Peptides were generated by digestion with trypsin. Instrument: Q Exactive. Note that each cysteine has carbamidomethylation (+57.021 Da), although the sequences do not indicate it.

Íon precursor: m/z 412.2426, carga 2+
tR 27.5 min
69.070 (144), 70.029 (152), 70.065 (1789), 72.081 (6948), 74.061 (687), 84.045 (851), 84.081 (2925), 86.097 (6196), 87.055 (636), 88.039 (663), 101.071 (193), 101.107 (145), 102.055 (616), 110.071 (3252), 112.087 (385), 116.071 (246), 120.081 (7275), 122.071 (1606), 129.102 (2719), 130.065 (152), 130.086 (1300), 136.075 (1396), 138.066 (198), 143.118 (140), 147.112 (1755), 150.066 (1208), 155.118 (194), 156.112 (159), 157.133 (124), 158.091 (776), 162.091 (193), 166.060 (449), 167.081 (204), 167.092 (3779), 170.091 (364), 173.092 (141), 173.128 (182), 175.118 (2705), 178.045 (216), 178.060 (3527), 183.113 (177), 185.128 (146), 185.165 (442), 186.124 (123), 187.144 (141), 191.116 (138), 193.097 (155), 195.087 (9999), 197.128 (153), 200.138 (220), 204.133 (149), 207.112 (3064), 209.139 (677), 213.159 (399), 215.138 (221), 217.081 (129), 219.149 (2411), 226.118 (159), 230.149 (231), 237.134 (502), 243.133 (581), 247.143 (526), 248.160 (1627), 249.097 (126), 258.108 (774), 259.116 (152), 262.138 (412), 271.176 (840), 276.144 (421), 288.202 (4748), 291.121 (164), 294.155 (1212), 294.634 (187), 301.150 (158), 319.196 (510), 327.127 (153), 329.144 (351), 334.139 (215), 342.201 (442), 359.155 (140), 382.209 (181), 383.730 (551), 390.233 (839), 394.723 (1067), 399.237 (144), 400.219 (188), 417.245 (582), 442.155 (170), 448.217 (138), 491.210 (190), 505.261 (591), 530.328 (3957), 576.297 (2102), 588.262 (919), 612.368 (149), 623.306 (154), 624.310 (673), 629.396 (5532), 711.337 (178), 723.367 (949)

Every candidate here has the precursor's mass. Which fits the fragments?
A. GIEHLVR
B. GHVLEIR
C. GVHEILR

Result: B, GHVLEIR.

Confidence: 99%
Fragment assignments:
| m/z | ion |
|---|---|
| 195.09 | b2 |
| 72.08 | immonium V |
| 86.10 | immonium L/I |
| 629.40 | y5 |
| 288.20 | y2 |
| 530.33 | y4 |
| 167.09 | a2 |
| 110.07 | immonium H |
| 175.12 | y1 |
| 294.16 | b3 |
| 84.05 | immonium E-H2O |
| 271.18 | y2-NH3 |
| 158.09 | y1-NH3 |
| 209.14 | internal HV-CO |
| 102.06 | immonium E |
| 417.25 | y3 |
| 243.13 | internal LE |
| 383.73 | y6 2+ |
| 237.13 | internal HV |
| 185.17 | internal VL-CO |
| 342.20 | internal VLE |
| 276.14 | b3-H2O |
| 213.16 | internal VL |
| 112.09 | immonium R-NH3 |
| 215.14 | internal LE-CO |
| 400.22 | y3-NH3 |
| 612.37 | y5-NH3 |
| 399.24 | y3-H2O |